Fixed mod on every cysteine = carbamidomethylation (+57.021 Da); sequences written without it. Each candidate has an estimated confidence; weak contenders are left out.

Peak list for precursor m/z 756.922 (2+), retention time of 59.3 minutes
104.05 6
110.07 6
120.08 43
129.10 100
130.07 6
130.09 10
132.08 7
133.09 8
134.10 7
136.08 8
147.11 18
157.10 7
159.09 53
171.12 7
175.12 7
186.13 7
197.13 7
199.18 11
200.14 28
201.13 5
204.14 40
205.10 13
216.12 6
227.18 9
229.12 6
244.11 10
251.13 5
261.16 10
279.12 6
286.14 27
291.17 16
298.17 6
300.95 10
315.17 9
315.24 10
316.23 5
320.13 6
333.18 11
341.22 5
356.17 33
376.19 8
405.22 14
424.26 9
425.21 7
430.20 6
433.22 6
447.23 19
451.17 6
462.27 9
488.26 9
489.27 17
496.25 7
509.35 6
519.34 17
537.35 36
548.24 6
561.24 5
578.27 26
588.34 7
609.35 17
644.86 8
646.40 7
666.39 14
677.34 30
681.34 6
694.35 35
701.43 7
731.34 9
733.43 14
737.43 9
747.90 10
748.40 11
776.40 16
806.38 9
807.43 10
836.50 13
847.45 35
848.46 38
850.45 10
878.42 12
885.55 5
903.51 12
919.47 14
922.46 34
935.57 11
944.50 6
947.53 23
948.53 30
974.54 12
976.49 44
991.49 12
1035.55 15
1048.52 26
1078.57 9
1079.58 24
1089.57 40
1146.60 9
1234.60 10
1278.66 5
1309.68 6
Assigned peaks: 104.05 immonium M, 129.10 y(1)-H2O, 130.09 y(1)-NH3, 147.11 y(1), 186.13 y(2)-H2O, 197.13 a(2), 204.14 y(2), 315.17 y(3)-H2O, 333.18 y(3), 424.26 b(4), 430.20 y(4)-NH3, 447.23 y(4), 509.35 a(5), 519.34 b(5)-H2O, 537.35 b(5), 561.24 y(5)-NH3, 578.27 y(5), 609.35 y(11) 2+, 644.86 y(12) 2+, 666.39 b(6), 677.34 y(6), 737.43 b(7), 747.90 precursor-H2O 2+, 748.40 precursor-NH3 2+, 776.40 y(7), 836.50 b(8), 847.45 y(8), 935.57 b(9), 976.49 y(9), 1089.57 y(10), 1309.68 b(12)
Leading candidate: [-18.0106]-ELAKLEAVVMNEGK
Estimated confidence: 0.75
Could also be: other - 0.25
Precursor neutral mass: 1511.829 Da

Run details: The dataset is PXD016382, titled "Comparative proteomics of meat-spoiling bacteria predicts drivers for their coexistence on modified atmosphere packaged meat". Enzymatic digestion was performed using trypsin. Setup: Q Exactive HF-X, HCD.